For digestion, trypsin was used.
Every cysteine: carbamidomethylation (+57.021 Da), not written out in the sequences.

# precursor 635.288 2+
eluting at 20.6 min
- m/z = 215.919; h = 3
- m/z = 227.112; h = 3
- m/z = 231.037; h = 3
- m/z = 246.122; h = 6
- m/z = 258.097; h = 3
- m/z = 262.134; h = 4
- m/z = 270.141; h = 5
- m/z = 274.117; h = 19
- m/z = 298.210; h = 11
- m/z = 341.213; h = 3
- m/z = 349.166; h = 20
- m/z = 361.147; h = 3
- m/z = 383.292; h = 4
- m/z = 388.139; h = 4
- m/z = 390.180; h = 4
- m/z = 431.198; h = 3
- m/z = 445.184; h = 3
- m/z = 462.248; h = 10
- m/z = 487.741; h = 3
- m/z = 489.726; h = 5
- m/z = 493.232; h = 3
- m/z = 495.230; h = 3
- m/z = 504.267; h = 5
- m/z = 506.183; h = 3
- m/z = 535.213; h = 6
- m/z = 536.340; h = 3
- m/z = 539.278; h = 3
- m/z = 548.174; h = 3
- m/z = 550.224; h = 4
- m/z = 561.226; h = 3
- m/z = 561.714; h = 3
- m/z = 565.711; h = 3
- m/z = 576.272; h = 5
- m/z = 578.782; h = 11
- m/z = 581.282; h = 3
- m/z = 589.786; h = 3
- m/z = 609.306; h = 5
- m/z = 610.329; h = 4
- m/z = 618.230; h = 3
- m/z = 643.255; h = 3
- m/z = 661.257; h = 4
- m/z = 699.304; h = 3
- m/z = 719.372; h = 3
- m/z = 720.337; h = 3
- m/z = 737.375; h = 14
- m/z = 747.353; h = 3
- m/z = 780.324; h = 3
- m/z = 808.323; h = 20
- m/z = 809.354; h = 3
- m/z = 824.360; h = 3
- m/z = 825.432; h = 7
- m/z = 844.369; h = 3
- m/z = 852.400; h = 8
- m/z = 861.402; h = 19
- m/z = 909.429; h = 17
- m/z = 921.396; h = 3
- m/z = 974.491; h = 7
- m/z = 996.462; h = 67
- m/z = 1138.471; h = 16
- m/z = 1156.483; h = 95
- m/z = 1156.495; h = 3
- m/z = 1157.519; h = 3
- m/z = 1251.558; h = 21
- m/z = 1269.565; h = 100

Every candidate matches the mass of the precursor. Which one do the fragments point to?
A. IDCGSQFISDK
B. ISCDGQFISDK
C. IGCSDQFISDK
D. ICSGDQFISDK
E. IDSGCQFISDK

Answer: D

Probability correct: 99%
Explained peaks:
mz,ion
262.134,y2 +DK
349.166,y3 +S
462.248,y4 +I
737.375,y6 +QF
852.400,y7 +D
909.429,y8 +G
996.462,y9 +S
1156.495,y10 +C
274.117,b2 +IC
361.147,b3 +S
661.257,b6 +GDQ
808.323,b7 +F
921.396,b8 +I
719.372,y6-H2O
720.337,y6-NH3
489.726,y9-H2O^2+
1138.471,y10-H2O
643.255,b6-H2O
246.122,a2
780.324,a7
1269.565,precursor
388.139,int(SGDQ)